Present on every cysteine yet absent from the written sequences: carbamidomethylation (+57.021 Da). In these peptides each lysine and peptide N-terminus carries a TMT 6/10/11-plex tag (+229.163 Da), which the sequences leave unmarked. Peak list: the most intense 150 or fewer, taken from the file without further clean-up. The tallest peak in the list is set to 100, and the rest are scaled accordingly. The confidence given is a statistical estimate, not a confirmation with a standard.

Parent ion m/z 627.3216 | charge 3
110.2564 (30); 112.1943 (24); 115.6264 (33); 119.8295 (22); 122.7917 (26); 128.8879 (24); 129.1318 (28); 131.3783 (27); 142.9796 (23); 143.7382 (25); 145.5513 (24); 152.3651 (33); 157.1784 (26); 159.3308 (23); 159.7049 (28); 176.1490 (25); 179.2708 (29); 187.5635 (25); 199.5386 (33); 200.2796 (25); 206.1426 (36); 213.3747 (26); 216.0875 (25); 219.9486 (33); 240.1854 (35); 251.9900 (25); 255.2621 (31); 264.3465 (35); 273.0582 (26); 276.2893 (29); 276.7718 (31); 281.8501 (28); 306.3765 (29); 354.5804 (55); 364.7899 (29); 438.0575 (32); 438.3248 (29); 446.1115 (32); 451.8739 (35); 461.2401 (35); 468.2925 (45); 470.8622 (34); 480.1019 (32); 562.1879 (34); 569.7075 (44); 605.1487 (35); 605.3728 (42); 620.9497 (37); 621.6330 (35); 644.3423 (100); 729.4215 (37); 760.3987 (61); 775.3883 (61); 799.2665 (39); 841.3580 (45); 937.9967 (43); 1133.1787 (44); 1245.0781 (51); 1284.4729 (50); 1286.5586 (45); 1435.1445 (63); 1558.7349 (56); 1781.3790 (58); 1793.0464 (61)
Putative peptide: LADDMMTIYEPPVR (prob. 90%)
PTMs: only the fixed ones | Formula: C80[13C]4H135N18[15N]O25S2 | Calculated mass: 1878.9422 Da | Bonds covered: 4 of 13 | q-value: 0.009 | Organism: Mytilus galloprovincialis | Order not shown by the fragments: L1-D4, M6-I8, Y9-E10, P11-R14
Identified fragments:
ion	m/z
tag reporter	129.1318
y4	468.2925
b4	644.3423
y6	760.3987
b5	775.3883

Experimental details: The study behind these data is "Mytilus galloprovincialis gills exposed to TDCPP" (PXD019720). Organism: Mytilus galloprovincialis. Sample conditions: run type: fraction series; material: gills; mixed conditions: control, solvent control (acetone) and TDCPP 10 µg/L at 7 and 28 days; extract: high pH reversed-phase peptide fraction; fraction: fraction 3. The peptides result from digestion with trypsin. Mass spectrometer used: LTQ Orbitrap Elite.